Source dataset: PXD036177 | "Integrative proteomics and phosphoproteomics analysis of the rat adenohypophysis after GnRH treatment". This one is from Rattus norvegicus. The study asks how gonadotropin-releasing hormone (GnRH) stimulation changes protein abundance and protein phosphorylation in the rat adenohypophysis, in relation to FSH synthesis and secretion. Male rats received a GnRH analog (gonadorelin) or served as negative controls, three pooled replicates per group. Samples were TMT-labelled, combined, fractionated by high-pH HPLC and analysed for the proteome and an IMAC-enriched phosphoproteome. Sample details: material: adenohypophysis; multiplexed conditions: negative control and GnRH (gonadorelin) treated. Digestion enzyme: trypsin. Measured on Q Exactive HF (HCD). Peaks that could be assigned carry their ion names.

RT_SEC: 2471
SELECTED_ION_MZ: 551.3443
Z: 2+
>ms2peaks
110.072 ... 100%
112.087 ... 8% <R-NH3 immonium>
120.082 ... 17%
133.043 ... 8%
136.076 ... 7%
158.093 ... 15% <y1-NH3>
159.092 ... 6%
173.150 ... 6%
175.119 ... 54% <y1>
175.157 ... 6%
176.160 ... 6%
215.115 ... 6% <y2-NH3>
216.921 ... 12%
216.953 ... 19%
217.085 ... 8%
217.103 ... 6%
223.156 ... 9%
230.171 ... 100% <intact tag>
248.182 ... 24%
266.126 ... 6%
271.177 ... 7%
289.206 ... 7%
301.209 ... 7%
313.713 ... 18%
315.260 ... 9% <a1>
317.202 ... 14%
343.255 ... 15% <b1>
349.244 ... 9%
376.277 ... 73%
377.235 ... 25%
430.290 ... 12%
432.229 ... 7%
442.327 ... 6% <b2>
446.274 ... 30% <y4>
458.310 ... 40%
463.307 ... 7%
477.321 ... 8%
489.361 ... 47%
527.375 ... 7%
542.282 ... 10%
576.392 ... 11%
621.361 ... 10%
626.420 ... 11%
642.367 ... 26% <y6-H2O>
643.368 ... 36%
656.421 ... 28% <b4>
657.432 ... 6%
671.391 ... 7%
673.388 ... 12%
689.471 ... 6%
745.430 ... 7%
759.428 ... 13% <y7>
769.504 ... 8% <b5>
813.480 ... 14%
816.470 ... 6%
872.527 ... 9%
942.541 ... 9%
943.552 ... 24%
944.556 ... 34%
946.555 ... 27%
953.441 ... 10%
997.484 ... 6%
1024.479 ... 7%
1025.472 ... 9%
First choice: (+229.16)-IVVN(+0.98)LTGR
Probability: 98%
Precursor mass error: -1.5 ppm
Share of listed intensity explained: 28%
Cleavages seen: 5 of 7
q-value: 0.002
Residues the ladder does not order: V3-N4, T6-G7